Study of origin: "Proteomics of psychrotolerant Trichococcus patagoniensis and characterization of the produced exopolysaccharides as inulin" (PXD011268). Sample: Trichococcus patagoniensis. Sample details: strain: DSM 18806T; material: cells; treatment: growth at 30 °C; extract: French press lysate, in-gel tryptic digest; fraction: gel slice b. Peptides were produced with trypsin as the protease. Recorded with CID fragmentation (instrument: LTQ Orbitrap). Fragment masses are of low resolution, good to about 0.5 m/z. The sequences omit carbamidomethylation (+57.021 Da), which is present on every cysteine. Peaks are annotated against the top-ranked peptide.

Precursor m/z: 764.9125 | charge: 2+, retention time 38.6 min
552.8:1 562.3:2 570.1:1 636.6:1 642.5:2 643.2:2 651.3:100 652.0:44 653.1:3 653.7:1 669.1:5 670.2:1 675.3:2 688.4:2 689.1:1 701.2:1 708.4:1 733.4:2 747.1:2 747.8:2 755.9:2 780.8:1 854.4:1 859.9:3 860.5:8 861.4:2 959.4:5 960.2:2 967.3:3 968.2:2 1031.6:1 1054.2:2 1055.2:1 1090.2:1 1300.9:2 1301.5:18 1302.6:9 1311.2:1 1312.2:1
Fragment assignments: y6+ 562.3, y9+ 860.5, y10+ 959.4, y13+ 1301.5, b6+ 669.1, b9+ 967.3, y13++ or b6-H2O+ 651.3, prec-H2O++ 755.9, b6+ isotope 670.2, y9+ isotope 861.4, b9+ isotope 968.2, y13+ isotope 1302.6
Peptide: NIPNMVGQISSGLAK - 0.99
Chemical formula: C65H113N19O21S
Calculated mass: 1527.8079 Da
Cleavages seen: 4 of 14
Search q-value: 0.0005
Taxon: Trichococcus patagoniensis
Measured neutral mass: 1527.810 Da